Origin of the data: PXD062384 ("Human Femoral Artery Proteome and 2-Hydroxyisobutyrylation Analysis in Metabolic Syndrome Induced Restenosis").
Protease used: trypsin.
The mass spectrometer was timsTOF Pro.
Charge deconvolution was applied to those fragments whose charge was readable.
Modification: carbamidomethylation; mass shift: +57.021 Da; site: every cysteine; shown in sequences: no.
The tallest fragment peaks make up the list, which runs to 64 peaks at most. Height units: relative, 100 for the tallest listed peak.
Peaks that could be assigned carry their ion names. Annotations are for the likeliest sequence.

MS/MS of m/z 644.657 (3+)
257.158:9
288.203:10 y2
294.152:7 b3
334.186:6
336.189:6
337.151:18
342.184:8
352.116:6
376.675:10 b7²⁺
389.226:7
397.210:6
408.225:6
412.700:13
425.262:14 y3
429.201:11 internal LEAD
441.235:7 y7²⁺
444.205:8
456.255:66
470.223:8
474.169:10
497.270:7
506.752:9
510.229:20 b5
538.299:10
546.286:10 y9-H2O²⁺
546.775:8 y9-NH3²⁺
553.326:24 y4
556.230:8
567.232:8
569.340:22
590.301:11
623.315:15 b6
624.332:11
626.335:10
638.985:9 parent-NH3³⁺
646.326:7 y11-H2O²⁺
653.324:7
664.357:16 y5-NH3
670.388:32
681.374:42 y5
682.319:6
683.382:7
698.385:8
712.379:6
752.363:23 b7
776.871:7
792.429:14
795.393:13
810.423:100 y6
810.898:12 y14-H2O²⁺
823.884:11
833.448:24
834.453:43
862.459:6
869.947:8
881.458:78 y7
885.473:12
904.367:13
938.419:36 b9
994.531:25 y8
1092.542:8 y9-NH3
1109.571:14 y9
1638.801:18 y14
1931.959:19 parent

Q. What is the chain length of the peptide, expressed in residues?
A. Peptide length = 17 residues.

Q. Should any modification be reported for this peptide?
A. None.

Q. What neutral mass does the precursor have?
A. Applying (m/z − 1.00728) × 3 yields 1930.949 Da.

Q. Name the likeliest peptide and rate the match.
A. GHVSELEADLAEQQHLR, confident

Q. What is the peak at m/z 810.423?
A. The peak at m/z 810.423 is y6: the last 6 residues (EQQHLR), charge 1+.

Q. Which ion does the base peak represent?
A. The peak at m/z 810.423 is the ion y6, which here means the last 6 residues (EQQHLR), charge 1+.

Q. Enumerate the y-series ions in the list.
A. y2, y3, y4, y5, y6, y7, y8, y9 and y14.

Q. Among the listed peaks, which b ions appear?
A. b3, b5, b6, b7 and b9.